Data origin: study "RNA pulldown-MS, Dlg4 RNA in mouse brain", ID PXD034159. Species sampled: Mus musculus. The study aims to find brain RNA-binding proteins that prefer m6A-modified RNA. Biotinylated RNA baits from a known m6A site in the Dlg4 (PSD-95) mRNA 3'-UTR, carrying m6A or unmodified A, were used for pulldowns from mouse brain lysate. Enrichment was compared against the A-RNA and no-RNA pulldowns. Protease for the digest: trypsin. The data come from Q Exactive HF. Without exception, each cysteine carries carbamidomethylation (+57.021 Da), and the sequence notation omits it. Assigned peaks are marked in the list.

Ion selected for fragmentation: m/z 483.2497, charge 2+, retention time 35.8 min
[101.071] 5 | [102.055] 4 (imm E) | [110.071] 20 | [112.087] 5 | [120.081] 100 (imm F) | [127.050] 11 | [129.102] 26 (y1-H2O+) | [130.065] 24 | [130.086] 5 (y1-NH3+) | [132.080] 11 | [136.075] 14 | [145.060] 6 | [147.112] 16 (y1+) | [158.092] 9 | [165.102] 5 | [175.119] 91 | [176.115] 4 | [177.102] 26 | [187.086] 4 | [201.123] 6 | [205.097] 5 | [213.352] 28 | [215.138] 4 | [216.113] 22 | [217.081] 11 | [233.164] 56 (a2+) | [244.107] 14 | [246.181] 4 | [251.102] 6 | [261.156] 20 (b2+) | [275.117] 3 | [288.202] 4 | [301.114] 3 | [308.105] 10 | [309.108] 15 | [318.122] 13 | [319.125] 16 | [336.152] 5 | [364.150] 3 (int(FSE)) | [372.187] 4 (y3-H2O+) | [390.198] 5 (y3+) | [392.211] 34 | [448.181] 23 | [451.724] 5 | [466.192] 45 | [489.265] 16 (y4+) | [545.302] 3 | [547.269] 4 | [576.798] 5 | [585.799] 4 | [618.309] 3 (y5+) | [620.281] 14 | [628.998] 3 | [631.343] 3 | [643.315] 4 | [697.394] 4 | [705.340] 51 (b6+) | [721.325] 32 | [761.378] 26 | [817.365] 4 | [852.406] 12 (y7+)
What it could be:
- LFSEVENK: 0.99
Modified residues: none
Elemental formula: C43H68N10O15
Monoisotopic mass: 964.4866 Da
Precursor error: -1.8 ppm
Share of listed intensity explained: 34%
Cleavages seen: 7 of 7
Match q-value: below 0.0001
Protein: Insulin-degrading enzyme (Ide, Q9JHR7)
Position in protein: 274-281
Protein's organism: Mus musculus
Order not fixed by the main ion series: none